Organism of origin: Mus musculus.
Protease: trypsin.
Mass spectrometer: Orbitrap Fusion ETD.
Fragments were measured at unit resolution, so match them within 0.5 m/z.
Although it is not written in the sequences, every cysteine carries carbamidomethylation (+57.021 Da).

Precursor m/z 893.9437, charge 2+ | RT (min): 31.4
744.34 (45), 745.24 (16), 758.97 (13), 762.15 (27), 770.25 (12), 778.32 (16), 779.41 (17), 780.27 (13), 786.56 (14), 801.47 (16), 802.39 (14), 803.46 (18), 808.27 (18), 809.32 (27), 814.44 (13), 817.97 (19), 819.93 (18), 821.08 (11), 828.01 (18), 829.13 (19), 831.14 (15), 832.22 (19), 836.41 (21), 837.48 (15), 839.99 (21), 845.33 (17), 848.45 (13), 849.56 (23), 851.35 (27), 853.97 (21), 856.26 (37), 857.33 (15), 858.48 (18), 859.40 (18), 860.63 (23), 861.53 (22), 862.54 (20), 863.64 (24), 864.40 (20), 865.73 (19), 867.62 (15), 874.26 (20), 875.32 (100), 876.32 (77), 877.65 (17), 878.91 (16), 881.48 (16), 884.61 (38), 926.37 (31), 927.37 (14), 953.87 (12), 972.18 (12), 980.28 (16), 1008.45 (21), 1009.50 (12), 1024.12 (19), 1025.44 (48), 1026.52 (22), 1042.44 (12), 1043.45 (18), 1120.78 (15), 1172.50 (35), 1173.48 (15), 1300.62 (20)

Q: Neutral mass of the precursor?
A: That works out to 1785.873 Da: (m/z − 1.00728) × 2.

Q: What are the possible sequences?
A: TAKGEKFVMQEEFSR 99%

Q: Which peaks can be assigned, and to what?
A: 1025.44 [y(8)] | 744.34 [b(7)-H2O or y(12) 2+] | 884.61 [parent-H2O 2+] | 1172.50 [y(9)] | 926.37 [y(7)] | 1026.52 [y(8) isotope] | 1008.45 [y(8)-NH3] | 1300.62 [y(10)] | 778.32 [y(6)-NH3] | 1173.48 [y(9) isotope] | 927.37 [y(7) isotope] | 1009.50 [y(8)-NH3 isotope]

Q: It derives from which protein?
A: Protein disulfide-isomerase A3 (Pdia3, P27773), residues 330 to 344.

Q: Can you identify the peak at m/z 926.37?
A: That peak, m/z 926.37, is y(7): the last 7 residues (MQEEFSR), charge 1+.

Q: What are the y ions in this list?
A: y7, y8, y9 and y10.

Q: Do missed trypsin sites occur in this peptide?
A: 2, C-terminal to K3 and K6.